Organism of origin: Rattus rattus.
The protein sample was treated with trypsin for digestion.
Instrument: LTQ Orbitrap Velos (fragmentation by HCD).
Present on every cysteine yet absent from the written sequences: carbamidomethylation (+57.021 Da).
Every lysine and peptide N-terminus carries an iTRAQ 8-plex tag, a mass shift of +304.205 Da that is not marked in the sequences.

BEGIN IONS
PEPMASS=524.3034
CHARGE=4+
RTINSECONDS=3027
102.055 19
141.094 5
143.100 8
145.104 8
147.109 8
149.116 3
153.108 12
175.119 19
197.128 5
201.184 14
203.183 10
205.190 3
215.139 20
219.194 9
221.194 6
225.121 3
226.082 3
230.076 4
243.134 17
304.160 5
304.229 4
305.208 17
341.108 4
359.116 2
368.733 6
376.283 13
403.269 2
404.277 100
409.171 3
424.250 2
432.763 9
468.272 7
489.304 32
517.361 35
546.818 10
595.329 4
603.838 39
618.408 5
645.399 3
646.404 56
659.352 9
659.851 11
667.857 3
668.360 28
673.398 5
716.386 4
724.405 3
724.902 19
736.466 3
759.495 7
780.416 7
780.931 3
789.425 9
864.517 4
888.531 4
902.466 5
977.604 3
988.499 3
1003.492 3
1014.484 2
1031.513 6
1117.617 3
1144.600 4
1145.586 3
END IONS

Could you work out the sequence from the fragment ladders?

Precursor: m/z 524.3034; charge: 4+; neutral mass: 2093.184 Da.

With water plus a proton (19.018) as the starting point, the y ladder from the C-terminus reads:
y1 175.119: +156.101 = R
y2 304.160: +129.041 = E
y3 736.466: +432.306 = K(+304.21)
y4 864.517: +128.051 = Q
y5 977.604: +113.087 = L/I
MH+ exceeds the last y ion by 1116.59, corresponding to a gap (residues unknown)

The b ladder begins at 1.007 (a proton) and is read from the N-terminus:
b1 404.277: +403.270 = V with the terminal +304.21
b2 517.361: +113.084 = L/I
b3 646.404: +129.043 = E
b4 759.495: +113.091 = L/I
b5 888.531: +129.036 = E

The complement of y 977.604 lies 229.06 from b 888.531: a gap consistent with D + N

What the steps support is VLELE<229.06>LQKER; they leave the rest open. L is written for L/I.

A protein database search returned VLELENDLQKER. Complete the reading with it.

229.06 Da is ND, whose residues add up to 229.070.
The peptide's calculated mass is 2093.194 Da.

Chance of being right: 99%
Ions assigned: 102.06 [E immonium], 175.12 [y1], 215.14 [LE-28 internal], 225.12 [LE-18 internal], 230.08 [ND internal], 243.13 [LE internal], 304.16 [y2], 305.21 [whole tag], 341.11 [END-18 internal], 359.12 [END internal], 368.73 [y3(2+)], 376.28 [a1], 404.28 [b1], 424.25 [y4-17(2+)], 432.76 [y4(2+)], 489.30 [y5(2+)], 517.36 [b2], 546.82 [y6(2+)], 595.33 [y7-17(2+)], 603.84 [y7(2+)], 618.41 [a3], 646.40 [b3], 659.35 [y8-18(2+)], 659.85 [y8-17(2+)], 668.36 [y8(2+)], 716.39 [y9-17(2+)], 724.90 [y9(2+)], 736.47 [y3], 759.50 [b4], 780.42 [y10-18(2+)], 780.93 [y10-18(2+) 13C], 789.43 [y10(2+)], 864.52 [y4], 888.53 [b5], 977.60 [y5]